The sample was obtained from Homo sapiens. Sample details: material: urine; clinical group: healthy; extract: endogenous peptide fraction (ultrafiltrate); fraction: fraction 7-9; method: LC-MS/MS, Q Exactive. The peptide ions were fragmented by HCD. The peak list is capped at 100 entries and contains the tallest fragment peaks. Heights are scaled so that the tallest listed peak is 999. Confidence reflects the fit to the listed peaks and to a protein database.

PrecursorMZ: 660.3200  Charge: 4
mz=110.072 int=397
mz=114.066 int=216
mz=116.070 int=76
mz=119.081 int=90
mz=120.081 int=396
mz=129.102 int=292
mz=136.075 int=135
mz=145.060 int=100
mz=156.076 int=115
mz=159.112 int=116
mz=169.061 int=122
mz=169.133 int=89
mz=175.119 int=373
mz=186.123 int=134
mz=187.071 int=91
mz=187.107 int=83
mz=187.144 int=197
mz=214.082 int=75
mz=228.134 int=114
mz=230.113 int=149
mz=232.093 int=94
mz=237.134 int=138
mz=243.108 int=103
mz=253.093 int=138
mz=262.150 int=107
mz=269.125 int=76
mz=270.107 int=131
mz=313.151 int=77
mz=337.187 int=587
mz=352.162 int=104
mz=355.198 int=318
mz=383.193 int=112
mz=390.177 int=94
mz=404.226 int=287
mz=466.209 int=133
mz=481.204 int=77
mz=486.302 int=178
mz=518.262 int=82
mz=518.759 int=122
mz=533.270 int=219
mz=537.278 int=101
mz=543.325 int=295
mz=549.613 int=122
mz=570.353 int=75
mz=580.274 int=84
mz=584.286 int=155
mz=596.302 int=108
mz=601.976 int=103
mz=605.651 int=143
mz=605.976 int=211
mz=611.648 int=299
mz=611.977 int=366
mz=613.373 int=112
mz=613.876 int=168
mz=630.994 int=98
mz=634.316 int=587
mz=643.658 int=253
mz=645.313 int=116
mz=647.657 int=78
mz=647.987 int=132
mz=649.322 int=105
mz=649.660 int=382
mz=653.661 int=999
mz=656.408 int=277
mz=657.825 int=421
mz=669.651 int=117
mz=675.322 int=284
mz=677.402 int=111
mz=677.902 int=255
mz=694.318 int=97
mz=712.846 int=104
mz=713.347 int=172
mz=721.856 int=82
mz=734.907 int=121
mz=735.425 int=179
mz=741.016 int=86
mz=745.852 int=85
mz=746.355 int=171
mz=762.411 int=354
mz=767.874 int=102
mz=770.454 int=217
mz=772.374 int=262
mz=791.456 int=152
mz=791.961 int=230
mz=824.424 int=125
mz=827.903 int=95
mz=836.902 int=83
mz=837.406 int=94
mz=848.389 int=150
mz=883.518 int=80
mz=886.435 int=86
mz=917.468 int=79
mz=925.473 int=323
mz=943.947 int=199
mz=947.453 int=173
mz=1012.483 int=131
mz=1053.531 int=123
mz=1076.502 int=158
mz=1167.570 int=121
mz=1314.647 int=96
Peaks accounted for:
mz,ion
110.07,imm H
120.08,imm F
136.08,imm Y
169.06,b2-H2O
175.12,y1
187.07,b2
228.13,IN internal
230.11,TQ internal
237.13,VH internal
243.11,NQ internal
253.09,HD internal
262.15,y2
270.11,b3-H2O
352.16,VHD internal
383.19,b4-H2O
390.18,QFN internal
404.23,y4
481.20,HDVE internal
518.26,y9-H2O++
518.76,y9-NH3++
533.27,y5
584.29,y10++
596.30,b6-H2O
634.32,y6
657.83,y11++
675.32,y17+++
712.85,y12-H2O++
713.35,y12-NH3++
721.86,y12++
746.36,y19+++
762.41,y7
772.37,y13++
827.90,y14-H2O++
836.90,y14++
837.41,y14++ 13C
848.39,b8-H2O
886.44,y15++
925.47,y8
943.95,y16++
947.45,b9-H2O
1012.48,y17++
1053.53,y9
1076.50,b10-H2O
1167.57,y10
1314.65,y11
Best candidate: EGTINVHDVETQFNQYKTEAASR as its M+1 isotope (confidence 90%)
PTMs: none
Elemental formula: C112H173N33O41
Share of listed intensity explained: 46%
Protein's organism: Homo sapiens
Order taken from the database: E1-G2, T3-I4, N5-V6